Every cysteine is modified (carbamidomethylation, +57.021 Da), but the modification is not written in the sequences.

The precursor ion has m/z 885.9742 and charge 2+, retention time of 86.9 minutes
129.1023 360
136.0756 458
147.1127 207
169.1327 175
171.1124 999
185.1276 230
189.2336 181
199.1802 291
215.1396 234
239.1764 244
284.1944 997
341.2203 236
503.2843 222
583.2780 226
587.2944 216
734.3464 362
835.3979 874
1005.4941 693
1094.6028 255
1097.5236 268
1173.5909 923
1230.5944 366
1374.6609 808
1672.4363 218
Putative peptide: VAIIGSGPAGLTCAGDLAK
Reliability: 99%
PTMs: only the fixed ones
Molecular formula: C76H131N21O25S
Theoretical neutral mass: 1769.9346 Da
Mass error: -0.4 ppm
Explained intensity: 75%
Bonds covered: 10 of 18
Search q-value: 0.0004
Measured neutral mass: 1769.934 Da
Stretches of unproven order: V1-A2, G5-S6, P8-A9, G10-L11, C13-A14, G15-A18
Peak annotations: 129.1023 y1-18, 147.1127 y1, 171.1124 b2, 185.1276 int. AI, 215.1396 int. LT, 284.1944 b3, 503.2843 y5, 587.2944 y12^2, 734.3464 y7, 835.3979 y8, 1005.4941 y10, 1173.5909 y12, 1230.5944 y13, 1374.6609 y15

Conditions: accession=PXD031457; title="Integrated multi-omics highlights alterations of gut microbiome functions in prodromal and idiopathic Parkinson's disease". Experimental condition: organism: human gut metagenome; material: feces. Peptides were generated by digestion with trypsin. Analysis was carried out on Q Exactive HF.